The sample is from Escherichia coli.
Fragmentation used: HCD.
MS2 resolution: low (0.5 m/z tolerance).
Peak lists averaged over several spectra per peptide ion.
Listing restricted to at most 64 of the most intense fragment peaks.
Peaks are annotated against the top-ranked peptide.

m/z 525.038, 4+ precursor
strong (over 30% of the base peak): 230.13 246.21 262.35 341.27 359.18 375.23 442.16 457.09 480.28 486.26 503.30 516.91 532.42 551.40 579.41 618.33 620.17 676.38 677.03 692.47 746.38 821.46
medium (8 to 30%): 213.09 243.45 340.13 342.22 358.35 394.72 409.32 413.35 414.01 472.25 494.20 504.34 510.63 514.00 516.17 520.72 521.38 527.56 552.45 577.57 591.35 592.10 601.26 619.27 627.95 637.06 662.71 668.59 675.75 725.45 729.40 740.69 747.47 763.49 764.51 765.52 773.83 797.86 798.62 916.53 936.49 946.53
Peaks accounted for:
* 620.17 = b11^2
* 618.33 = y5
* 246.21 = y2
* 375.23 = y3
* 503.30 = y4
* 532.42 = b14^3
* 341.27 = b3
* 746.38 = y6
* 676.38 = b12^2 or y17^3
* 591.35 = b10^2
* 520.72 = precursor-H2O^4
* 601.26 = y5-NH3 or y10^2
* 729.40 = y6-NH3
* 740.69 = b13^2
* 747.47 = y6 M+1
* 619.27 = y5 M+1
* 514.00 = b9-H2O^2
* 527.56 = y9^2
* 504.34 = y4 M+1
* 916.53 = y8
Suggested sequence: ALRPL(+6)PDKFHGLQDQEAR, probability 99%
PTMs: a heavy SILAC label on L5
Chemical formula: C86[13C]6H147N29O27
Matched intensity: 31%
Organism: Escherichia coli
Residues the ladder does not order: A1-R3, P4-F9, A17-R18